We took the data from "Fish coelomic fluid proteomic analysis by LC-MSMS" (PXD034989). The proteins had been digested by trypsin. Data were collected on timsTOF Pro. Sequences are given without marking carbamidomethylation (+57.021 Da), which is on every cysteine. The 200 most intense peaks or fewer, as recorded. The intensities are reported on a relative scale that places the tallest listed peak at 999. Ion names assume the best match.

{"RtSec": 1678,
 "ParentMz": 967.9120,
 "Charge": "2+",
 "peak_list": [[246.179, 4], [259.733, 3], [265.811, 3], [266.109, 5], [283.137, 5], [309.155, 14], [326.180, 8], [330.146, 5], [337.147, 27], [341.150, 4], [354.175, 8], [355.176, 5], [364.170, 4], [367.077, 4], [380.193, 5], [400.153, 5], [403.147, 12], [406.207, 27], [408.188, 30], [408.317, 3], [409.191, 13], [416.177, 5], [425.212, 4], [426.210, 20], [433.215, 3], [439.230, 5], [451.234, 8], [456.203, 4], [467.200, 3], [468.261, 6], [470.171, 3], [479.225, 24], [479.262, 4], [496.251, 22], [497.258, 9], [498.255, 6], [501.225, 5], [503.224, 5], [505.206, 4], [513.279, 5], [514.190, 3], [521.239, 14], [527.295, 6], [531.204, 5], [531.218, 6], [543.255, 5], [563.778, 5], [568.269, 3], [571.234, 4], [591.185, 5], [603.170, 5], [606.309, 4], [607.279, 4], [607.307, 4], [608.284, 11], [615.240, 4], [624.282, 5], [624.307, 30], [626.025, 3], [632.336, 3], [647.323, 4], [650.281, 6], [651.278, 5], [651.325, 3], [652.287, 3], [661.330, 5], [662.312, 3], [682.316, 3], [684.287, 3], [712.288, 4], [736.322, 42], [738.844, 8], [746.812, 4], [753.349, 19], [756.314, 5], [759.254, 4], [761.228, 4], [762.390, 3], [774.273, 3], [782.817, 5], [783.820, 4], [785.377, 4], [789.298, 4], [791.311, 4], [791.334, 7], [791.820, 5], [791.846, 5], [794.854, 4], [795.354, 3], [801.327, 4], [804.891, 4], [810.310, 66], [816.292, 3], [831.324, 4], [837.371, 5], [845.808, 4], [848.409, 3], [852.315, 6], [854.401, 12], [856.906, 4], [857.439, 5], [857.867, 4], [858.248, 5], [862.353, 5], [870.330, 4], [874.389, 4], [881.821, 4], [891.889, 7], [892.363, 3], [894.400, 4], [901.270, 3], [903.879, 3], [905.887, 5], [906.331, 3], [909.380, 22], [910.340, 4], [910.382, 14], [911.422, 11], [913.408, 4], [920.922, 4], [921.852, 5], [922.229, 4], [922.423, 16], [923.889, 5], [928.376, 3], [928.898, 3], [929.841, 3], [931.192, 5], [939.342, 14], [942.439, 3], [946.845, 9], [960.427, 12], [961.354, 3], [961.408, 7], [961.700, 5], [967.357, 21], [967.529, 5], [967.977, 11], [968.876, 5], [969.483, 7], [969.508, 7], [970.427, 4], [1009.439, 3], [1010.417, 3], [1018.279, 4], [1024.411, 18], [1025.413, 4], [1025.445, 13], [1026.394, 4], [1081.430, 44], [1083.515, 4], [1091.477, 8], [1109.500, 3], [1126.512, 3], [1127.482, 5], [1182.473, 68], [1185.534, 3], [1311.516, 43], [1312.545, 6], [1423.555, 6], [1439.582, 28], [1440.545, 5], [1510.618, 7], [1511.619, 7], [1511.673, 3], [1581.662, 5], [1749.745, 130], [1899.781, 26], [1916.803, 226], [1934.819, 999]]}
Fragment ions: 246.179 -> y2, 283.137 -> b3, 326.180 -> a4, 337.147 -> b4-NH3, 354.175 -> b4, 403.147 -> int ETGD, 406.207 -> y3, 408.188 -> b5-NH3, 409.191 -> b5-NH3 M+1, 416.177 -> int QETG, 425.212 -> b5, 439.230 -> int PAAAQ, 479.225 -> b6-NH3, 496.251 -> b6, 497.258 -> b6 M+1, 503.224 -> y4-H2O, 521.239 -> y4, 568.269 -> int PAAAQE, 607.279 -> b7-NH3, 624.307 -> b7, 650.281 -> y5, 736.322 -> b8-NH3, 746.812 -> y13-H2O^2, 753.349 -> b8, 782.817 -> y14-NH3^2, 791.334 -> y14^2, 810.310 -> y6, 837.371 -> b9-NH3, 854.401 -> b9, 892.363 -> y7-NH3, 894.400 -> b10-NH3, 903.879 -> y17^2, 909.380 -> y7, 910.382 -> y7 M+1, 911.422 -> b10, 1024.411 -> y8, 1025.413 -> y8 M+1, 1081.430 -> y9, 1182.473 -> y10, 1311.516 -> y11, 1439.582 -> y12, 1510.618 -> y13, 1511.619 -> b15-H2O, 1581.662 -> y14, 1749.745 -> y16, 1934.819 -> precursor
Assignment: QGPAAAQETGDVCEDCVK
Confidence in the match: almost certain, 99%
Other contenders: -
Calculated monoisotopic mass: 1933.8146 Da
Precursor error: -2.7 ppm
Intensity explained: 68%
Bonds covered: 16 of 17
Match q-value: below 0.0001
Source protein: Prosaposin (PSAP, A0A674EX10)
Position in protein: 192-209
Neutral mass: 1933.809 Da